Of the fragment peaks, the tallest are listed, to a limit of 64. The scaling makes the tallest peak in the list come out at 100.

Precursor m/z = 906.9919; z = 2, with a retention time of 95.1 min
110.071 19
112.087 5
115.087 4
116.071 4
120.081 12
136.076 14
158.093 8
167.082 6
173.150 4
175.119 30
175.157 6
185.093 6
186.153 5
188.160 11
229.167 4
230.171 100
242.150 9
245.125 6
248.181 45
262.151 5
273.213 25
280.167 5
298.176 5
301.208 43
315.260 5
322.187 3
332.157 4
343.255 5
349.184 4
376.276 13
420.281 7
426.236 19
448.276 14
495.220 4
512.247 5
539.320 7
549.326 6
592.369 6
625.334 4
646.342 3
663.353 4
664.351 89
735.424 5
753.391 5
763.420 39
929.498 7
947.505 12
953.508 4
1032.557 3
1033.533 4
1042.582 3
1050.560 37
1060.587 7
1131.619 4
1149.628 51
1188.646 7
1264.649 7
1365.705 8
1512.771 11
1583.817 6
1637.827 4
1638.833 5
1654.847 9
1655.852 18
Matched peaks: 175.119 is y1 +R, 262.151 is y2 +S, 349.184 is y3 +S, 512.247 is y4 +Y, 625.334 is y5 +I, 753.391 is y6 +Q, 953.508 is y8 +SI, 1050.560 is y9 +P, 1149.628 is y10 +V, 1264.649 is y11 +D, 1365.705 is y12 +T, 1512.771 is y13 +F, 301.208 is b1 +[TMT6plex]-A, 448.276 is b2 +F, 549.326 is b3 +T, 664.351 is b4 +D, 763.420 is b5 +V, 947.505 is b7 +PS, 1060.587 is b8 +I, 1188.646 is b9 +Q, 158.093 is y1-NH3, 245.125 is y2-NH3, 332.157 is y3-NH3, 495.220 is y4-NH3, 1032.557 is y9-H2O, 1033.533 is y9-NH3, 1131.619 is y10-H2O, 646.342 is b4-H2O, 929.498 is b7-H2O, 1042.582 is b8-H2O, 273.213 is a1, 420.281 is a2, 735.424 is a5, 167.082 is internal PS-H2O, 185.093 is internal PS, 242.150 is internal IQ, 280.167 is internal PSI-H2O, 298.176 is internal PSI, 426.236 is internal PSIQ, 539.320 is internal PSIQI, 112.087 is immonium R-NH3, 120.081 is immonium F, 136.076 is immonium Y, 230.171 is intact tag
Shortlist:
- [TMT6plex]-AFTDVPSIQIYSSR (very high)
Modifications: a TMT 6/10/11-plex tag on the N-terminus; Molecular formula: C79[13C]4H130N19[15N]O25; Theoretical neutral mass: 1811.9621 Da; Precursor mass error: +4.0 ppm; Matched intensity: 79%; Bond coverage: 13 of 13; Protein's organism: Homo sapiens; Measured neutral mass: 1811.969 Da

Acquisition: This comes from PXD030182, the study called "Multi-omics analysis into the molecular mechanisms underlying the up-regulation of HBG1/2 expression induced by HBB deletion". Sample origin: Homo sapiens. Sample details: strain: HUDEP2; material: cells; mixed conditions: wild type and HBB knockout. Digested with trypsin. Mass spectrometer: LTQ Orbitrap. Fragmentation method: HCD.